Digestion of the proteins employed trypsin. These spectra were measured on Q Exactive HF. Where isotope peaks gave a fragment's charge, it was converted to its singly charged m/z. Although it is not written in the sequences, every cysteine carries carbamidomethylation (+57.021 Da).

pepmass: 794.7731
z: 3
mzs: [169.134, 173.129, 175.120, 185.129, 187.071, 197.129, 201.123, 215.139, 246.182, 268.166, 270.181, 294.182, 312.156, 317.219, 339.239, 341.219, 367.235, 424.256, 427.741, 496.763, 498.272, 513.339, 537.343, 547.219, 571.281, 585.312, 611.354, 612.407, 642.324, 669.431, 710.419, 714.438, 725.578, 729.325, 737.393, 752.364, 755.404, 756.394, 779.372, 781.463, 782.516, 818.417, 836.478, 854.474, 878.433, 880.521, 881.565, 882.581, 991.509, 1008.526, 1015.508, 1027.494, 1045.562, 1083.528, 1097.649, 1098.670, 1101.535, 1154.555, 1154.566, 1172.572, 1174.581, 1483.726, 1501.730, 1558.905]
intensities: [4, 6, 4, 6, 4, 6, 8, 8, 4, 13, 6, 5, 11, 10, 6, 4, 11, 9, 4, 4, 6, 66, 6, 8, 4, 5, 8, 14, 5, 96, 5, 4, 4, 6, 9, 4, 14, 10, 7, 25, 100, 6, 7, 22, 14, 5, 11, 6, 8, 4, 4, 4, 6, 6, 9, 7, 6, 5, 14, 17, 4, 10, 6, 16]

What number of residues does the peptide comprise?
Number of residues: 25.

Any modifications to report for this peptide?
No modifications to list.

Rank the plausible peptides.
- AIGSGAQGIVCSALDTVLGVPVAVK (confidence 99%)

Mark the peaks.
m/z 782.52: y8+
m/z 669.43: y7+
m/z 513.34: y5+
m/z 854.47: b10+
m/z 1172.57: b13+
m/z 1154.57: b13-H2O+
m/z 612.41: y6+
m/z 755.40: b9+
m/z 268.17: PVA internal
m/z 367.24: LGVP internal
m/z 1483.73: b16-H2O+
m/z 317.22: y3+
m/z 1097.65: y11+
m/z 737.39: b9-H2O+
m/z 201.12: TV internal
m/z 185.13: b2+
m/z 1501.73: b16+
m/z 197.13: VP internal
m/z 1101.54: b12+
m/z 173.13: TV-CO internal
m/z 270.18: GIV internal
m/z 1083.53: b12-H2O+
m/z 642.32: b8+
m/z 169.13: VP-CO internal
m/z 246.18: y2+

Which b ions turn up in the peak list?
b2, b8, b9, b10, b12, b13 and b16.

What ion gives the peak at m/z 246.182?
The peak at m/z 246.182 comes from y2+, that is, the last 2 residues (VK), charge 1+.

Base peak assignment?
The ion at m/z 782.516 is y8+, corresponding to the last 8 residues (LGVPVAVK), charge 1+.

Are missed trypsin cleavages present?
None.